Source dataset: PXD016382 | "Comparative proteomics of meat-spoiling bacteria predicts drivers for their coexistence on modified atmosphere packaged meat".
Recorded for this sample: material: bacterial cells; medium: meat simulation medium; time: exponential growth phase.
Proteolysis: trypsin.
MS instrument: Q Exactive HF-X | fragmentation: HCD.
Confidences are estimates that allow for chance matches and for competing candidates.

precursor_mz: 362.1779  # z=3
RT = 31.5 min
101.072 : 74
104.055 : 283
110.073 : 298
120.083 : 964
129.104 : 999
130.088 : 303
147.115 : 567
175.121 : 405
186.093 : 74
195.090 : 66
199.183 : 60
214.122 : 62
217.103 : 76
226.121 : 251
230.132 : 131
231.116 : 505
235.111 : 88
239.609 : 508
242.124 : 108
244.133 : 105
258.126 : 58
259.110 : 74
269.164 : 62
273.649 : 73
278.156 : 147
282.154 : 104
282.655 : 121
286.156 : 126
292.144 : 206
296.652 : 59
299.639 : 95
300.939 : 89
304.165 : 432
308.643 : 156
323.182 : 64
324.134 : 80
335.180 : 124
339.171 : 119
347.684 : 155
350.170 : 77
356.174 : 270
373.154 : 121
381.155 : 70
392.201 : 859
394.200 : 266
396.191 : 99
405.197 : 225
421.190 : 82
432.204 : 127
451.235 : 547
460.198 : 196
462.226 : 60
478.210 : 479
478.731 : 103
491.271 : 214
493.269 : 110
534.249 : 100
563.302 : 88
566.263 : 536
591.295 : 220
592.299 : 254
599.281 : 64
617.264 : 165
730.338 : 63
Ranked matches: {"QFDKDFER": "99%"}
Modified residues: none
Chemical formula: C48H69N13O16
Measured neutral mass: 1083.512 Da
Order not fixed by the main ion series: none
Labelled peaks: 120.083 imm. F, 451.235 y3, 566.263 y4, 304.165 y2, 175.121 y1, 356.174 p-H2O+++, 226.121 y3++, 405.197 y6++, 617.264 b5-NH3, 308.643 b5-H2O++, 347.684 y5++, 286.156 y2-H2O, 373.154 b3-H2O, 339.171 y5-NH3++, 478.731 y7++, 396.191 y6-H2O++, 101.072 a1, 259.110 b2-NH3, 258.126 b2-H2O